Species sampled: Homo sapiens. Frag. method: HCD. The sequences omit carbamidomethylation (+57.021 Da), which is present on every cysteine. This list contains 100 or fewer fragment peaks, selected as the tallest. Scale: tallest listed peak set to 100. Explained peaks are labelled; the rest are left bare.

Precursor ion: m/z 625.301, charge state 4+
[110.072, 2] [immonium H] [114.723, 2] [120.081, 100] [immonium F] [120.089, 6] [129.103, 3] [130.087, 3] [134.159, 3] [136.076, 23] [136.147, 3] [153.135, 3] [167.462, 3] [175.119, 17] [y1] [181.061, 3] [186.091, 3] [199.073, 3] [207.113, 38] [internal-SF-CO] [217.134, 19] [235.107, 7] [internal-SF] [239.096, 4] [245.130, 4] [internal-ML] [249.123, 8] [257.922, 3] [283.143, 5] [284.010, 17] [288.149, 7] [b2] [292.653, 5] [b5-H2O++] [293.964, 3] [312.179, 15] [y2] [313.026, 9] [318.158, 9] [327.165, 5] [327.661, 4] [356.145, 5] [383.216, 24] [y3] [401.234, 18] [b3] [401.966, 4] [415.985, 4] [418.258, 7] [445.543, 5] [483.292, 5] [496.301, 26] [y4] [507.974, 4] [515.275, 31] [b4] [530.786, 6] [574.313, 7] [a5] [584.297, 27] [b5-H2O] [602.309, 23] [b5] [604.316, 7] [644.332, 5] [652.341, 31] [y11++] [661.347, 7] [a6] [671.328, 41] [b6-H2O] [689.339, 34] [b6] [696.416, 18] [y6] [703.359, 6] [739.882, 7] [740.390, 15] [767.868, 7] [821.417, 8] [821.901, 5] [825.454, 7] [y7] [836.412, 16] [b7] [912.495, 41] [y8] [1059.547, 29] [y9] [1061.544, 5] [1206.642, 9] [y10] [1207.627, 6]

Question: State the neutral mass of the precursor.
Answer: Applying (m/z − 1.00728) × 4 yields 2497.175 Da.

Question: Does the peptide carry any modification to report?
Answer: Negative.

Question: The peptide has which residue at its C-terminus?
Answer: R = arginine.

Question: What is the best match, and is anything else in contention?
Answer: RMLNSSFEDDPFFSESILAHR (confidence 0.99)

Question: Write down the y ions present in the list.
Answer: y1, y2, y3, y4, y6, y7, y8, y9, y10 and y11.

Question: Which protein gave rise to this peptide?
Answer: Myeloid leukemia factor 1 (MLF1, P58340), residues 3 to 23.

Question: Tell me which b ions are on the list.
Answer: b2, b3, b4, b5, b6 and b7.

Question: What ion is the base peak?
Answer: mz=120.081; ion=immonium F; description=the immonium ion of phenylalanine